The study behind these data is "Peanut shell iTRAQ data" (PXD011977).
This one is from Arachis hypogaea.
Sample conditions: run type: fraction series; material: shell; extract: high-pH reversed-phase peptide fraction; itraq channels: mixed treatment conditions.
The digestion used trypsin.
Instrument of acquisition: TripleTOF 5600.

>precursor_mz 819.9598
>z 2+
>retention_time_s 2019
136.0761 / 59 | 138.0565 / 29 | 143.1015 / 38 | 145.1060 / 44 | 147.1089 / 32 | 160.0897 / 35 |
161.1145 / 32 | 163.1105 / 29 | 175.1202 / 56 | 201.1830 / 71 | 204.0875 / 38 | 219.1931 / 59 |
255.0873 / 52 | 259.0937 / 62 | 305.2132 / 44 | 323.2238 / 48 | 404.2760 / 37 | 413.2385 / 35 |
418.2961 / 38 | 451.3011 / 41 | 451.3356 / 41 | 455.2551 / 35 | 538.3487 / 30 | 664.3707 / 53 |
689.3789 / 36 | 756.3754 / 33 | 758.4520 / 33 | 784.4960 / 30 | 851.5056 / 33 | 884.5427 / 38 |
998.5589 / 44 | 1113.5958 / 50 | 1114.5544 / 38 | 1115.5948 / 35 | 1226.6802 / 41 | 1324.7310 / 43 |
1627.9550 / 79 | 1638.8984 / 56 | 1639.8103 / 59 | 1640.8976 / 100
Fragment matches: {"y1": 175.1202, "b4": 413.2385, "y4-NH3": 455.2551, "b7": 756.3754, "y10": 998.5589, "y11": 1113.5958, "y12": 1226.6802, "prec": 1638.8984}
Assignment: LAEVLDDVGVGVPLSR - probable
Formula: C72H123N19O24 | Calculated monoisotopic mass: 1637.8988 Da | Mass error: +3.8 ppm | Bond coverage: 5 of 15 | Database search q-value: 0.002 | From protein: C2 domain-containing protein (Ahy_A05g021939, A0A445CZ41) | Residues: 97-112 | Order taken from the database: L1-V4, V8-S15